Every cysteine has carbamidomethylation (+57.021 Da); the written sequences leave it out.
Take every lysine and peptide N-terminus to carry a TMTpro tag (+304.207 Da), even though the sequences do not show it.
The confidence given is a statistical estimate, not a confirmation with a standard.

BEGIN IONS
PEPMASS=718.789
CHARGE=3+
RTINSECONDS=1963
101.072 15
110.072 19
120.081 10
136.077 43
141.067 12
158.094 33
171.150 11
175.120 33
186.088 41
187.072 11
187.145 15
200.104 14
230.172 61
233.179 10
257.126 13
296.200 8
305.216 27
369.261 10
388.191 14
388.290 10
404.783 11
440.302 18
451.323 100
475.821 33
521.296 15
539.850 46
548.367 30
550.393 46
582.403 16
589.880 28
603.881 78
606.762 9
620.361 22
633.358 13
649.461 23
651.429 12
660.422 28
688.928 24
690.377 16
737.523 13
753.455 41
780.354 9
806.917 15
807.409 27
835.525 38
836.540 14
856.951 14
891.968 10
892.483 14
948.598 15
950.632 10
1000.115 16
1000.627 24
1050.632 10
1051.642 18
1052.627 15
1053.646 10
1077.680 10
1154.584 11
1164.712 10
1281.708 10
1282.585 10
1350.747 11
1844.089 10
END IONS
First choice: KAAAQQLGEVVK
Reliability: 99%
Mods: only the fixed ones | Chemical formula: C78[13C]21H171N19[15N]6O26 | Share of listed intensity explained: 42% | Backbone bonds with an ion: 11 of 11 | Protein's organism: Mus musculus | Precursor neutral mass: 2153.345 Da
Identified fragments:
- y1, 451.323
- b6 2+, 603.881
- b5 2+, 539.850
- y2, 550.393
- b9 2+, 753.455
- y5, 835.525
- b4 2+, 475.821
- b7 2+, 660.422
- cleaved tag, 305.216
- b8 2+, 688.928
- y3, 649.461
- b3 2+, 440.302
- Imm-Q, 101.072
- b1, 737.523
- b2 2+, 404.783
- p 2+, 1077.680
- b4, 950.632
- b1 2+, 369.261

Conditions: Species of origin: Mus musculus. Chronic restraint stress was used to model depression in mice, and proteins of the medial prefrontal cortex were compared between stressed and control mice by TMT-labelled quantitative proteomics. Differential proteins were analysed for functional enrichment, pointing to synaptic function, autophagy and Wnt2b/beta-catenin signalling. Recorded for this sample: material: medial prefrontal cortex. Peptides were generated by digestion with trypsin. Instrument: Orbitrap Fusion Lumos.